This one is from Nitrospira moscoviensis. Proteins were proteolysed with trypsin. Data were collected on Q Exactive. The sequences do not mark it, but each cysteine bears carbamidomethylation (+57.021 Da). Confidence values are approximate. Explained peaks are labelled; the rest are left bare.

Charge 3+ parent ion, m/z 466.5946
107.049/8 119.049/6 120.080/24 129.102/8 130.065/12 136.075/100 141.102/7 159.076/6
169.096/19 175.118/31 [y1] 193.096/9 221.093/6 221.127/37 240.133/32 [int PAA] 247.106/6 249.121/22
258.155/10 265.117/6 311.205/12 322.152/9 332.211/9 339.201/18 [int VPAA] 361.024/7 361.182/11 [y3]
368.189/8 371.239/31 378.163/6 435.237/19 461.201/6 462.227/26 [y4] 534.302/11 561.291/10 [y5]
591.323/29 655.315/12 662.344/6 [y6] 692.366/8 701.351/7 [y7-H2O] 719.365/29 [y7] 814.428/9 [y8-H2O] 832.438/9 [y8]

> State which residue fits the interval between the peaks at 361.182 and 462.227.
The difference is 101.045, which corresponds to threonine (T), residue mass 101.048.

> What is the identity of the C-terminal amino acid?
R (arginine).

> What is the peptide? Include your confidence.
AGVPAAVIGTVTGER
Chance of being right: 99%

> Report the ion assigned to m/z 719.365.
m/z: 719.365 | Ion: y7 | Description: the last 7 residues (GTVTGER), charge 1+